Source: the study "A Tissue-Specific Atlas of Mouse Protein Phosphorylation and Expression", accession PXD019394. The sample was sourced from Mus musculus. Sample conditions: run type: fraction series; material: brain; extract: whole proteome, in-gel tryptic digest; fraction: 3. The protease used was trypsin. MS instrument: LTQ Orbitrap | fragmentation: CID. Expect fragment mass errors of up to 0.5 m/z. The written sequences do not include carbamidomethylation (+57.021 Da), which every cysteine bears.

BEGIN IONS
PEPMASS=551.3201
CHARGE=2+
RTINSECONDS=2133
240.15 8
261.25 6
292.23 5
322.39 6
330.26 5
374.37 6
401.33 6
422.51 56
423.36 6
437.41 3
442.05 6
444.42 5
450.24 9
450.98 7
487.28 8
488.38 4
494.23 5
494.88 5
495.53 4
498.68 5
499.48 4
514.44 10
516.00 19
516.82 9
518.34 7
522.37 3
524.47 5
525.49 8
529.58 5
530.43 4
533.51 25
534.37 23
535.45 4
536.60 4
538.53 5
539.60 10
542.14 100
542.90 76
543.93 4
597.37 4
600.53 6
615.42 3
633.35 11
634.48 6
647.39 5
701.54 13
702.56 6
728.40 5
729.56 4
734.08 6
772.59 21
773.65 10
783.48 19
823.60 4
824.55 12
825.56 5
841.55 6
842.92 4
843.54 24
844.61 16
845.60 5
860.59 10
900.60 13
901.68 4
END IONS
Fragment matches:
261.25	y3 +GGK
374.37	y4 +I
487.28	y5 +I
600.53	y6 +I
701.54	y7 +T
772.59	y8 +A
900.60	y9 +Q
330.26	b3 +NSQ
401.33	b4 +A
615.42	b6 +TI
728.40	b7 +I
841.55	b8 +I
597.37	b6-18
823.60	b8-18
824.55	b8-17
542.14	parent-18^2
702.56	y7 isotope
773.65	y8 isotope
825.56	b8-17 isotope
901.68	y9 isotope
Rank 1: NSQATIIIGGK
Match confidence: firm, 99%
Other possibilities: none
Monoisotopic mass: 1100.6190 Da; Mass error: +6.1 ppm; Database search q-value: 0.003; Source protein: Neurexin-1 (Nrxn1, Q9CS84); Peptide ends: one end was not made by the enzyme